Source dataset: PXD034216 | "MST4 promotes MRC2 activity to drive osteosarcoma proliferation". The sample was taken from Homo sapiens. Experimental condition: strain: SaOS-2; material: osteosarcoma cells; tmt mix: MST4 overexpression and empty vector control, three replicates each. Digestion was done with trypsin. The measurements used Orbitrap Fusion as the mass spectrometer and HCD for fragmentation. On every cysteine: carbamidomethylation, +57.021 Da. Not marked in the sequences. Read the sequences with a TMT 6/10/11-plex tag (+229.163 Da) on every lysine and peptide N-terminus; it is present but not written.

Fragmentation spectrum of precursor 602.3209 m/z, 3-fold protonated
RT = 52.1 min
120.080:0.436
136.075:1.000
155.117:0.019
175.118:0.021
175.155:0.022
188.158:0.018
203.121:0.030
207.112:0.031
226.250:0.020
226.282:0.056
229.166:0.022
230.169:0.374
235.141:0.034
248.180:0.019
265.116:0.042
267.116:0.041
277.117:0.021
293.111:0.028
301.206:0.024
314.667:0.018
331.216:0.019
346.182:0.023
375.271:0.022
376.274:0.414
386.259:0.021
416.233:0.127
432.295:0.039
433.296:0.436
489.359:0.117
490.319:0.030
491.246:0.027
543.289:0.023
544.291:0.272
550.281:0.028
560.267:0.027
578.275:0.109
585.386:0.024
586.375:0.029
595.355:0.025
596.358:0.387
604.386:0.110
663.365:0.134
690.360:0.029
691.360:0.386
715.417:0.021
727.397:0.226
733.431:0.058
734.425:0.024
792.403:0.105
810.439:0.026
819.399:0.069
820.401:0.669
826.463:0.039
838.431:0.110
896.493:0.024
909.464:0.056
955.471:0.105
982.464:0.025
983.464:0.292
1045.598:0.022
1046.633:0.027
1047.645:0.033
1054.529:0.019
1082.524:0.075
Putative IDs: {"TCSIFAYEDIK": "secure"}
Formula: C76[13C]8H131N15[15N]2O24S | Calculated monoisotopic mass: 1803.9483 Da | Matched intensity: 50% | Organism: Homo sapiens | Measured neutral mass: 1803.941 Da | Order taken from the database: none
Fragment assignments: y1 at 376.274; y2 at 489.359; y3 at 604.386; y4 at 733.431; y5 at 896.493; b1 at 331.216; b2 at 491.246; b3 at 578.275; b4 at 691.360; b5 at 838.431; b6 at 909.464; y3-H2O at 586.375; y4-H2O at 715.417; b3-H2O at 560.267; b7-H2O at 1054.529; a3 at 550.281; a4 at 663.365; a5 at 810.439; internal YE-CO at 265.116; internal YE at 293.111; imm F at 120.080; imm Y at 136.075; intact tag at 230.169